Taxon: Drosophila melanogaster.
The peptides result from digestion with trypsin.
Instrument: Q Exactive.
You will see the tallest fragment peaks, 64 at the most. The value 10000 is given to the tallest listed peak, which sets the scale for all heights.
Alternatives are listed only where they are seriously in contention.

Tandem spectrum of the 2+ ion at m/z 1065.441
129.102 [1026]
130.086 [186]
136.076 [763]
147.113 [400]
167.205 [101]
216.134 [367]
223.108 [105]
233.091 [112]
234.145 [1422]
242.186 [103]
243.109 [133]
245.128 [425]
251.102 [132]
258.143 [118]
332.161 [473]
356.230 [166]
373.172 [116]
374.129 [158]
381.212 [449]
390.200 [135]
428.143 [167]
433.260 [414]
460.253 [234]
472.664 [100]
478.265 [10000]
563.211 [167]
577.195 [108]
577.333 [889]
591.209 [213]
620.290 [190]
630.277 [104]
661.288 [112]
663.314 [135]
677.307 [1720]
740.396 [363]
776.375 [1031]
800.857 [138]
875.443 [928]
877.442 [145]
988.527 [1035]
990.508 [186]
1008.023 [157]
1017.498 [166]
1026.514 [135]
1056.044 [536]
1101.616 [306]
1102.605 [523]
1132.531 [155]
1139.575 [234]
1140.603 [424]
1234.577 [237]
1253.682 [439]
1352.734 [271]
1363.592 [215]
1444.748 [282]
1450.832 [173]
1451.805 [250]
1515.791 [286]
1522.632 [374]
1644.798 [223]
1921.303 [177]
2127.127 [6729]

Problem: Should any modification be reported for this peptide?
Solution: Yes, modified as follows: carbamidomethylation on C7.

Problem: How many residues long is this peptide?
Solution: 18 residues long.

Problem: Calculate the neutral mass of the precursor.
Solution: In daltons, 2128.867, from (m/z − 1.00728) × 2.

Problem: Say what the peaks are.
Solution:
147.113	y1
234.145	y2
381.212	y3
478.265	y4
577.333	y5
740.396	y6
1017.498	y8
1132.531	y9
1522.632	y12
251.102	b2
129.102	y1-H2O
130.086	y1-NH3
216.134	y2-H2O
460.253	y4-H2O
233.091	b2-H2O
591.209	b6-NH3
223.108	a2
245.128	internal PF
332.161	internal PFS
374.129	internal SGND
136.076	immonium Y

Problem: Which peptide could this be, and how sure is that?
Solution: YSGNDAC(+57.02)ETDNYYVPFSK
P(correct): 99%
Another precursor seems to contribute: IKNQEADNLIIVVGTENEK/2 at m/z 1064.07, with b2 242.186, b3 356.230, y3 390.200, y5 620.290, y6 677.307, y7 776.375, y8 875.443, y9 988.527, b9 1026.514, y10 1101.616